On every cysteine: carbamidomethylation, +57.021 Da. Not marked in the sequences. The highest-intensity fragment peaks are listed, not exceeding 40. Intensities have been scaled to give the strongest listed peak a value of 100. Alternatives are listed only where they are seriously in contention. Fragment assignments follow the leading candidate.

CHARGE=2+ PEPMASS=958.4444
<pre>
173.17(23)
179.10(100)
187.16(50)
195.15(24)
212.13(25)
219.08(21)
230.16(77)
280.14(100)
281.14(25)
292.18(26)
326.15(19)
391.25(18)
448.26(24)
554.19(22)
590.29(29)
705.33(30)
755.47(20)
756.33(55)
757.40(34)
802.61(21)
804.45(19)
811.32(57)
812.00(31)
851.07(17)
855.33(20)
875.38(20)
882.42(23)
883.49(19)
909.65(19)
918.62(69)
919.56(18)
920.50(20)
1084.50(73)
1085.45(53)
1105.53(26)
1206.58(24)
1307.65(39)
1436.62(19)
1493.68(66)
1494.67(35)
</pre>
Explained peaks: none
Potential peptides: no peptide assigned

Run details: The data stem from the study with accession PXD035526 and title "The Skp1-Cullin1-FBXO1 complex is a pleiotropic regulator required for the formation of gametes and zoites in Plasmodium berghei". The sample material stems from Plasmodium berghei anka. Experimental condition: strain: ANKA; extract: anti-HA co-immunoprecipitation. Low-resolution MS/MS; allow 0.5 m/z on fragment masses.